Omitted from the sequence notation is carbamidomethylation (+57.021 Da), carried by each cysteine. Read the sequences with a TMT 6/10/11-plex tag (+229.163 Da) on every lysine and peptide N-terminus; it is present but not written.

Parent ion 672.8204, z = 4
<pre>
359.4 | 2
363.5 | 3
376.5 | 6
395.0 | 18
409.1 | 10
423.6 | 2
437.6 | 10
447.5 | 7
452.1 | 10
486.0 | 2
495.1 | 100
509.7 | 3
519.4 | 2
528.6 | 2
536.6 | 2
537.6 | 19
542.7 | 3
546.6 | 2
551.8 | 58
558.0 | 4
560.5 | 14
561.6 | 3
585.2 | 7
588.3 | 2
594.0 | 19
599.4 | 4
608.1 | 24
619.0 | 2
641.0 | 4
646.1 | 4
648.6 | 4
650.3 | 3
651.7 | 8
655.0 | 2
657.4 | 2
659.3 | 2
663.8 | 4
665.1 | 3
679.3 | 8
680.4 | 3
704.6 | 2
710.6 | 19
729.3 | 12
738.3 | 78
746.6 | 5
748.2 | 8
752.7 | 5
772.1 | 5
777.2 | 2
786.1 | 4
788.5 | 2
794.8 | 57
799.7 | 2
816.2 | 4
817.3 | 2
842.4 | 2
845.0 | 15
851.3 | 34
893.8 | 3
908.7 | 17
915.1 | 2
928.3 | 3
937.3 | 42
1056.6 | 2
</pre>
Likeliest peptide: ECCHGDLLECADD(-h2o)RADLAK
Probability correct: 45%
Also possible: ECCHGDLLECAD(-h2o)DRADLAK [35%]
These differ only in where the modification sits.
Observed mass: 2687.252 Da
Identified fragments under the best match:
ion	m/z
y_1	376.5
y_2	447.5
y_3	560.5
y_5	746.6
y_6^2	452.1
y_8^2	558.0
y_11^2	738.3
y_12^2	794.8
y_13^2	851.3
y_14^2	908.7
y_15^2	937.3
b_2	519.4
b_3	679.3
b_4^2	409.1
b_5^2	437.6
b_6^2	495.1
b_8^2	608.1
b_10^2	752.7
b_16^3	710.6
b_17^3	748.2
y_3 iso1	561.6
b_3 iso1	680.4

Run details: Material from Homo sapiens was analysed. The study tests whether modulating Wnt signalling (WNT3A, WNT4, WNT5A, WNT5B, WNT5A plus WNT5B, or the tankyrase inhibitor G007-LK) helps hiPSC-derived stage 7 insulin-producing cells mature toward adult human islets. Cells from three hiPSC lines at stages S6, S7 day 7, S7 day 14 and Wnt-modulated S7 cells, together with pooled adult human islets, were compared by TMT 11-plex global proteomics. Each LC-MS run is one basic-pH fraction of a multiplexed pool, so each run holds all conditions. Sample details: run type: fraction series; material: hiPSC-derived pancreatic endocrine cells and adult pancreatic islets (mixed in TMT pool); extract: basic pH reversed-phase peptide fraction. Peptides were generated by digestion with trypsin. Recorded with CID fragmentation (instrument: Orbitrap Fusion). Fragment m/z values are accurate only to about 0.5.